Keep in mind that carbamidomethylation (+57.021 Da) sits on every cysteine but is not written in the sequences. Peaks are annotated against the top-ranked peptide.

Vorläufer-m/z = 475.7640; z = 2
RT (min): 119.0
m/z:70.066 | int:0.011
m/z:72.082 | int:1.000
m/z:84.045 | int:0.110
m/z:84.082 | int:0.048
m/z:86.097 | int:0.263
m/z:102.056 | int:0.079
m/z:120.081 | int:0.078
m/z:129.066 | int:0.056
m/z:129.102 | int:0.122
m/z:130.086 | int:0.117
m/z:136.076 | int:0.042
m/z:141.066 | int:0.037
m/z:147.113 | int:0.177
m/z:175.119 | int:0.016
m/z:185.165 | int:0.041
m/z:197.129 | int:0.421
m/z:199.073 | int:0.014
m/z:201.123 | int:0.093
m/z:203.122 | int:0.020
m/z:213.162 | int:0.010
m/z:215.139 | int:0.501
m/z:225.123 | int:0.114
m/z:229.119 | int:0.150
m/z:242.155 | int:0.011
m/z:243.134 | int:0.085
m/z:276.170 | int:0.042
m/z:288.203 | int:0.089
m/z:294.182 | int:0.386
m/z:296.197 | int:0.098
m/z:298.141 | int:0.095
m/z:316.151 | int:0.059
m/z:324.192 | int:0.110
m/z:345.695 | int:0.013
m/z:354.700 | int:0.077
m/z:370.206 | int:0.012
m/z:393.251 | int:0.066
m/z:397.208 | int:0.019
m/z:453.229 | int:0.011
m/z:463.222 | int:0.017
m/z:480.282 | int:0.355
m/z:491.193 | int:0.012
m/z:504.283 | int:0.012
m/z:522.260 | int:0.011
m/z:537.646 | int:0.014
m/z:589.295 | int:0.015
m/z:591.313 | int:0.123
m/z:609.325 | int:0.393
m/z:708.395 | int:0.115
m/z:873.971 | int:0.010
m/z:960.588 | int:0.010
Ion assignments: 147.113: y1 +K | 294.182: y2 +F | 393.251: y3 +V | 480.282: y4 +S | 609.325: y5 +E | 708.395: y6 +V | 354.700: y6²⁺ | 243.134: b2 +EL | 129.102: y1-H2O | 130.086: y1-NH3 | 276.170: y2-H2O | 591.313: y5-H2O | 345.695: y6-H2O²⁺ | 225.123: b2-H2O | 324.192: b3-H2O | 102.056: a1 | 215.139: a2 | 185.165: LV-CO internal | 201.123: VE-CO internal | 213.162: LV internal | 229.119: VE internal | 298.141: VES-H2O internal | 316.151: VES internal | 463.222: ESVF internal | 72.082: Imm-V | 84.045: Imm-E-H2O | 84.082: Imm-K-NH3 | 86.097: Imm-L/I | 120.081: Imm-F
Top candidate: ELVESVFK
Estimated probability: 0.99
Mods: none
Molecular formula: C44H71N9O14
Precursor mass error: +1.5 ppm
Intensity explained: 84%
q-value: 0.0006
Precursor neutral mass: 949.513 Da

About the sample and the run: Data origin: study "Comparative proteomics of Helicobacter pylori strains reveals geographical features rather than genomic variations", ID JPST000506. The sample: organism: Helicobacter pylori. The proteins were cleaved with trypsin.